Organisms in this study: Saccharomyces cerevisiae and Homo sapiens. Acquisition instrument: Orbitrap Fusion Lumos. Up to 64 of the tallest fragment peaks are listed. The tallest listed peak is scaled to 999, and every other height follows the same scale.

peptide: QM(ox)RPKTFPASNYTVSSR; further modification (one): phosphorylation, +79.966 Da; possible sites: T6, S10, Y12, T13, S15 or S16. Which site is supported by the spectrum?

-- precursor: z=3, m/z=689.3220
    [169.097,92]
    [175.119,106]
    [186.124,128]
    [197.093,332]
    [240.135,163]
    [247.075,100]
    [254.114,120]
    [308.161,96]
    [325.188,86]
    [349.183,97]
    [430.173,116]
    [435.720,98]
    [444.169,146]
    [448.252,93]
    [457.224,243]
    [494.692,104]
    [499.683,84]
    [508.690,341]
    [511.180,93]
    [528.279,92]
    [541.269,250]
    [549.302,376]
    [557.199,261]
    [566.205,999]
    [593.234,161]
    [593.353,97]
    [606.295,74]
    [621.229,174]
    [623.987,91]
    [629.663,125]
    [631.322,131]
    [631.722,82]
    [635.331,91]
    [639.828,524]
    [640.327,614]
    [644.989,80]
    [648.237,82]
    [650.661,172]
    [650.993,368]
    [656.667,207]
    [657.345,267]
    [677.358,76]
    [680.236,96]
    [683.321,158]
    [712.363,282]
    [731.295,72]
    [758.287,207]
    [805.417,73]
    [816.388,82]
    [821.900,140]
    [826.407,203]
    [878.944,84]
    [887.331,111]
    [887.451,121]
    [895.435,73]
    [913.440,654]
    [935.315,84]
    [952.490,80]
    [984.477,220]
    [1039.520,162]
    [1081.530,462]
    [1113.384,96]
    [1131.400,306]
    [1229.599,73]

The position is T6, as in QM(ox)RPKT(ph)FPASNYTVSSR. The ion evidence from y10^2 at 541.269, y8 at 913.440 and y10 at 1081.530 matches a modified T6 and not a modification on S10. Modification at T6 explains y6 at 712.363, y8 at 913.440 and y10 at 1081.530; modification at Y12 does not. Compatible with y5 at 549.302, y8 at 913.440 and y10 at 1081.530: T6. Not compatible: T13.

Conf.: 99%
Fragment ions: 175.119 y1, 349.183 y3, 448.252 y4, 457.224 y8^2, 528.279 b9-H3PO4^2, 541.269 y10^2, 549.302 y5, 593.353 b5-CH4SO, 606.295 y11-NH3^2, 640.327 b5-NH3, 656.667 precursor-H3PO4^3, 657.345 b5, 683.321 precursor-H2O^3, 712.363 y6, 826.407 y7, 887.451 b7-H3PO4, 895.435 y8-H2O, 913.440 y8, 984.477 y9, 1081.530 y10